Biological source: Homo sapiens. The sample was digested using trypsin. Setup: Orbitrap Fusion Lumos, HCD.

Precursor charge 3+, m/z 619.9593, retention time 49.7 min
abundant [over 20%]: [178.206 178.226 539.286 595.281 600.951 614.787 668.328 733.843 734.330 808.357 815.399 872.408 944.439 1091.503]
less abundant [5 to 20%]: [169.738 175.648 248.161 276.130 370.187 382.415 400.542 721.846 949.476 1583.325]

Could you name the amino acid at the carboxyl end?
That is lysine (K).

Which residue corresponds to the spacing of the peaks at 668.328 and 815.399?
The observed gap, 147.071, agrees with the residue mass of phenylalanine (F), 147.068.

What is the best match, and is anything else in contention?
{"K(+114.04)MQQHFEFEYQTK": "99%"}

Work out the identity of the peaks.
- 734.330: y11-NH3^2
- 808.357: y12^2
- 1091.503: y8
- 944.439: y7
- 815.399: y6
- 733.843: y11-H2O^2
- 668.328: y5
- 614.787: y9^2
- 539.286: y4
- 248.161: y2

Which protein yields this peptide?
Asparagine synthetase [glutamine-hydrolyzing] (ASNS, P08243), residues 83 to 95.